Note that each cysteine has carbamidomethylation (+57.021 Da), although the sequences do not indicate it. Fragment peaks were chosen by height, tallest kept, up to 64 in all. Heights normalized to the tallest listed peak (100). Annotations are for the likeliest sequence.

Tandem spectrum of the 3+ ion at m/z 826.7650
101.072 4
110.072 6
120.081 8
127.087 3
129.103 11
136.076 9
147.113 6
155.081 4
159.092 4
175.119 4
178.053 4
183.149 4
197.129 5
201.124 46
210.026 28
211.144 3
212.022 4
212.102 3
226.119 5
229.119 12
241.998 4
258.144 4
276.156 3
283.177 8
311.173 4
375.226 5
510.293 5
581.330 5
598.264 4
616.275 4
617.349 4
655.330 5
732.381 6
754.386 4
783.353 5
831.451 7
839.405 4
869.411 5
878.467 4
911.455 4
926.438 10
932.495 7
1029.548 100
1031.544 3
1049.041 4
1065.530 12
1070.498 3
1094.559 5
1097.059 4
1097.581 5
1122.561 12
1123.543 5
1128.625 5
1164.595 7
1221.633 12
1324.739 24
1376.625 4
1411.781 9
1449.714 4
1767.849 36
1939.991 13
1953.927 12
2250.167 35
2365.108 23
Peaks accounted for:
110.072 imm(H)
127.087 int(GP-28)
129.103 y_1-18
136.076 imm(Y)
147.113 y_1
155.081 int(GP)
197.129 int(PV)
201.124 a_2
212.102 int(GPG)
229.119 b_2
258.144 a_3
276.156 y_2
311.173 int(GPGV)
375.226 y_3
617.349 y_5
655.330 int(PTVDEI)
732.381 y_6
831.451 y_7
932.495 y_8
1029.548 y_9
1097.059 y_20^2
1128.625 y_10
1324.739 y_12
1411.781 y_13
1449.714 b_14
1939.991 y_17
2250.167 y_21
Best match: DIGPGVYDIHSPVVPTVDEIVEK
Confidence in the match: almost certain
Modifications: none
Precursor error: +1.7 ppm
Order not fixed by the main ion series: D1-I2, P4-V6, Y7-H10, P12-V13, E19-I20

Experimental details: This sample is of Acanthamoeba castellanii str. Neff origin. Conditions of this sample: strain: Neff; material: purified mature cyst walls. The proteins underwent trypsin digestion.